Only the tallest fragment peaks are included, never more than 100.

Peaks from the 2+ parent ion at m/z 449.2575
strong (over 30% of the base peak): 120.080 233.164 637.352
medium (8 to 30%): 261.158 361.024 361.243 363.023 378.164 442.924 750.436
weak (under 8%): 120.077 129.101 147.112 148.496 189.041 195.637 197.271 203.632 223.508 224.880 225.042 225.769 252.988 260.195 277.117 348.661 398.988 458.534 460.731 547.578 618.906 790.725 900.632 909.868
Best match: FLFETLK (95%)
Chemical formula: C45H68N8O11
Theoretical neutral mass: 896.5008 Da
Share of listed intensity explained: 70%
Backbone bonds with an ion: 5 of 6
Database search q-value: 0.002
Identified fragments: y1 147.112, y2 260.195, y3 361.243, y5 637.352, y6 750.436, b2 261.158, y1-H2O 129.101, a2 233.164, int(FE) 277.117, int(FET) 378.164, imm. F 120.080

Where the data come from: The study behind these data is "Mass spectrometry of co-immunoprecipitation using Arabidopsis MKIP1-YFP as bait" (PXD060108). Organism(s): Arabidopsis thaliana. Soluble leaf proteins immunoprecipitated with anti-YFP µMACS beads; TCA precipitation, microwave trypsin digestion, optional Phoenix cleanup; nanoAcquity C18 90-min gradient, Q Exactive DDA top12 HCD; MaxQuant. Sample details: strain: Col-0; extract: anti-YFP co-immunoprecipitate. The proteins were cleaved with trypsin. Data acquired on Q Exactive. The peak lists were processed by MaxQuant, which moves fragments of known charge to their 1+ m/z.